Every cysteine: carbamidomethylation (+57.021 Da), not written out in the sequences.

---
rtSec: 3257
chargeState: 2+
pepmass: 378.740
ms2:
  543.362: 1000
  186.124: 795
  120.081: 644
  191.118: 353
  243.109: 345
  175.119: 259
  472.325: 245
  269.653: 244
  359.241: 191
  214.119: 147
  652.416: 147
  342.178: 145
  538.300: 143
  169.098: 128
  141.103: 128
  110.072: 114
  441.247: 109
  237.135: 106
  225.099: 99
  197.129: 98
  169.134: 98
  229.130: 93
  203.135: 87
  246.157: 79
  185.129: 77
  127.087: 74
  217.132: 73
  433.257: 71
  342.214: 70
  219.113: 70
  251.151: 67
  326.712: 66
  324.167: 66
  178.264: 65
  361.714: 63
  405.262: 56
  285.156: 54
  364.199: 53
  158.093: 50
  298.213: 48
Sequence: NVAIIAR
Chance of being right: 99%
Mods: none
Molecular formula: C33H61N11O9
Theoretical neutral mass: 755.4654 Da
Explained intensity: 46%
Cleavages seen: 5 of 6
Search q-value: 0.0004
Observed mass: 755.465 Da
Ion assignments: 158.093 (y1-17); 175.119 (y1); 185.129 (AI internal); 186.124 (a2); 214.119 (b2); 229.130 (y2-17); 246.157 (y2); 285.156 (b3); 298.213 (AII internal); 342.214 (y3-17); 359.241 (y3); 472.325 (y4); 543.362 (y5)

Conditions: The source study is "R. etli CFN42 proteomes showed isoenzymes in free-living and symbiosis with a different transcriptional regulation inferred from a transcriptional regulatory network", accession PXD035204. Species sampled: Rhizobium etli CFN 42. The sample: strain: CFN42; material: free-living cells; setting: free-living culture; time: 6 h growth; medium: minimal medium with ammonium chloride and succinate. The protein sample was treated with trypsin for digestion. Mass spectrometer LTQ, fragmentation HCD.